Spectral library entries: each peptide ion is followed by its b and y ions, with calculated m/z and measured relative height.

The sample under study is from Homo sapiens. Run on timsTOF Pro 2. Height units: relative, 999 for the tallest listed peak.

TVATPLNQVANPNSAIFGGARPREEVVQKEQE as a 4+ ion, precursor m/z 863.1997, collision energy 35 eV
[201.1234,230] <b2>
[272.1605,342] <b3>
[276.1190,141] <y2>
[373.2082,933] <b4>
[583.3450,270] <b6>
[661.3151,171] <y5>
[697.3879,102] <b7>
[825.4465,122] <b8>
[856.4398,237] <y15^2+>
[859.4520,999] <y7>
[924.5149,181] <b9>
[929.9739,151] <y16^2+>
[986.5160,191] <y17^2+>
[1065.5505,135] <y19^2+>
[1109.5950,36] <b11>
[1171.0984,260] <y21^2+>
[1228.1199,381] <y22^2+>
[1263.6384,243] <y23^2+>
[1377.2019,240] <y25^2+>
[1434.2234,240] <y26^2+>
[1490.7654,151] <y27^2+>

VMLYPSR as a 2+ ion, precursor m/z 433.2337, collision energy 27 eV
[231.1162,61] <b2>
[262.1510,39] <y2>
[344.2002,40] <b3>
[359.2037,224] <y3>
[507.2636,47] <b4>
[522.2671,508] <y4>
[635.3511,999] <y5>
[766.3916,338] <y6>

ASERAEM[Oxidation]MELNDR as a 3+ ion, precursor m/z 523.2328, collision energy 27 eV
[290.1459,143] <y2>
[396.1713,175] <b7^2+>
[404.1888,239] <y3>
[444.2201,164] <b4>
[461.6915,122] <b8^2+>
[462.6993,206] <y7^2+>
[515.2573,178] <b5>
[517.2729,999] <y4>
[526.2128,229] <b9^2+>
[640.7897,288] <y10^2+>
[644.2998,260] <b6>
[646.3155,410] <y5>
[697.2897,190] <b12^2+>
[705.3110,279] <y11^2+>
[748.8270,360] <y12^2+>
[777.3560,309] <y6>
[791.3352,435] <b7>
[922.3757,94] <b8>
[924.3914,30] <y7>
[1051.4183,180] <b9>
[1053.4340,98] <y8>

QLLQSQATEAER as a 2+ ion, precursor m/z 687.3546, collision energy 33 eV
[242.1499,573] <b2>
[304.1616,84] <y2>
[355.2340,398] <b3>
[375.1987,475] <y3>
[483.2926,363] <b4>
[504.2412,307] <y4>
[570.3246,734] <b5>
[605.2889,461] <y5>
[676.3260,489] <y6>
[698.3832,307] <b6>
[769.4203,265] <b7>
[804.3846,719] <y7>
[891.4166,999] <y8>
[1019.4752,454] <y9>
[1132.5593,734] <y10>